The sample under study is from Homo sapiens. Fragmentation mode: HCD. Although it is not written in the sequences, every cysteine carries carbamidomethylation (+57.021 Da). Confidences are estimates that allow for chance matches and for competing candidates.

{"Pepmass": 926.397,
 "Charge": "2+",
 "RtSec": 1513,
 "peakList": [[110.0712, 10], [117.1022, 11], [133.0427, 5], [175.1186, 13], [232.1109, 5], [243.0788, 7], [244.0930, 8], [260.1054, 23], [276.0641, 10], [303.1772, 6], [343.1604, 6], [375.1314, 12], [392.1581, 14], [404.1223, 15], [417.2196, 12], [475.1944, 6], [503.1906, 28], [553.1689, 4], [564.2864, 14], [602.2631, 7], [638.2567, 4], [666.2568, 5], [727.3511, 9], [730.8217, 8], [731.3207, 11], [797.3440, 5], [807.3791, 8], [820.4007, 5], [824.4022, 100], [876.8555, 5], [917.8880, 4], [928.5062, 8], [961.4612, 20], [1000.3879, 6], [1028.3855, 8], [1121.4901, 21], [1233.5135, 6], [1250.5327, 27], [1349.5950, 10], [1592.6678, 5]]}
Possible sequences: {"VCN(+0.98)QVECHPYFNQR": 0.95}
Modifications: deamidation on N3; Backbone bonds with an ion: 13 of 13; Precursor neutral mass: 1850.779 Da
Fragment assignments: 824.4022 y6; 503.1906 b4; 1250.5327 y9; 260.1054 b2; 1121.4901 y8; 961.4612 y7; 404.1223 int. CN(+0.98)Q; 564.2864 y4; 175.1186 y1; 375.1314 b3; 417.2196 y3; 731.3207 y11-NH3^2 isotope; 276.0641 int. CN(+0.98); 1349.5950 y10; 110.0712 imm. H; 727.3511 y5; 730.8217 y11-NH3^2; 244.0930 int. N(+0.98)Q; 1028.3855 b8; 807.3791 y6-NH3; 602.2631 b5; 343.1604 int. N(+0.98)QV; 1000.3879 a8; 1233.5135 y9-NH3; 475.1944 a4; 303.1772 y2; 232.1109 a2; 876.8555 y13^2; 133.0427 imm. C(cam); 917.8880 precursor-NH3^2